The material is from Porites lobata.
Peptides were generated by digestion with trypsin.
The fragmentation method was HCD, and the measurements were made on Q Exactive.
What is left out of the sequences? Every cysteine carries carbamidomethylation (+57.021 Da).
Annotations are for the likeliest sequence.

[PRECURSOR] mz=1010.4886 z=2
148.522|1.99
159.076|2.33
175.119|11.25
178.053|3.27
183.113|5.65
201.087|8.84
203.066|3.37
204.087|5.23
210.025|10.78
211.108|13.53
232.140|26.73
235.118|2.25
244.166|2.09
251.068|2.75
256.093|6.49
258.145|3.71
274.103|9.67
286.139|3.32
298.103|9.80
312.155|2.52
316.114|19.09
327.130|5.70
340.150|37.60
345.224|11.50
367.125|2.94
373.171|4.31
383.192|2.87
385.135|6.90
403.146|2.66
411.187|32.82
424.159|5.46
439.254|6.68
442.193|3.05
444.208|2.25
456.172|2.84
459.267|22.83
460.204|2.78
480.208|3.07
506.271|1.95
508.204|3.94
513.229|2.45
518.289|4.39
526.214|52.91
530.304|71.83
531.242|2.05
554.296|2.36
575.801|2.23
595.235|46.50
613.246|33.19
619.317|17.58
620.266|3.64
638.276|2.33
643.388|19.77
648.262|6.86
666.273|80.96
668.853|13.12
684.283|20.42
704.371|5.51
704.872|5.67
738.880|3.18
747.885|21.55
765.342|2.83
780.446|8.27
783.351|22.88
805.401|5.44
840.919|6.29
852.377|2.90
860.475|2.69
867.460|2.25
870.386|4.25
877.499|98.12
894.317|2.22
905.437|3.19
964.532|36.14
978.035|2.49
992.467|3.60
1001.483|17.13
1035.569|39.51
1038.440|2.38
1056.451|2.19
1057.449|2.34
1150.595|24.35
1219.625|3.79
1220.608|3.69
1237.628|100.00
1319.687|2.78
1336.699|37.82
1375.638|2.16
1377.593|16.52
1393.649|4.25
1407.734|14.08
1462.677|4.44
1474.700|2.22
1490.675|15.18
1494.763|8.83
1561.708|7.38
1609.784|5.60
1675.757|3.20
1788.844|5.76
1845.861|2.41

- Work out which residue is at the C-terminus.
  Arginine (R).

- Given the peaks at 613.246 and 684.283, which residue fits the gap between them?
  The peaks are 71.037 apart, matching alanine (A) with residue mass 71.037.

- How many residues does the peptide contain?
  Residue count: 20.

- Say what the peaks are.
  internal SA: 159.076
y1: 175.119
a2: 183.113
internal EA: 201.087
internal DS: 203.066
b2: 211.108
y2: 232.140
internal PH: 235.118
internal ADS-H2O: 256.093
internal SAV: 258.145
internal ADS: 274.103
internal EAD-H2O: 298.103
a3: 312.155
internal EAD: 316.114
b3: 340.150
y3: 345.224
internal DSAV: 373.171
a4: 383.192
internal EADS: 403.146
b4: 411.187
y4: 459.267
b5-H2O: 508.204
y10²⁺: 518.289
b5: 526.214
y5: 530.304
y11²⁺: 575.801
b6-H2O: 595.235
b6: 613.246
y12²⁺: 619.317
y6: 643.388
b7-H2O: 666.273
y13²⁺: 668.853
b7: 684.283
y14²⁺: 704.371
y14²⁺ M+1: 704.872
y15-H2O²⁺: 738.880
y15²⁺: 747.885
b8-H2O: 765.342
y7: 780.446
b8: 783.351
y16²⁺: 805.401
y17²⁺: 840.919
b9-H2O: 852.377
y8-NH3: 860.475
b9: 870.386
y8: 877.499
y18²⁺: 905.437
y9: 964.532
p-H2O²⁺: 1001.483
y10: 1035.569
b11-H2O: 1038.440
b11: 1056.451
b11 M+1: 1057.449
y11: 1150.595
y12-H2O: 1219.625
y12-NH3: 1220.608
y12: 1237.628
y13: 1336.699
b14: 1377.593
y14: 1407.734
a15: 1462.677
b15: 1490.675
y15: 1494.763
b16: 1561.708
y16: 1609.784
b17: 1675.757
b18: 1788.844
b19: 1845.861

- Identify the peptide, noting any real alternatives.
  (pyro)-QVEADSAVSDASPHIANIGR (confidence 0.99)

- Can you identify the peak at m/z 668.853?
  m/z 668.853 is assigned as y13²⁺, that is, the last 13 residues (VSDASPHIANIGR), charge 2+.

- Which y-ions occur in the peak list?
  y1, y2, y3, y4, y5, y6, y7, y8, y9, y10, y11, y12, y13, y14, y15, y16, y17 and y18.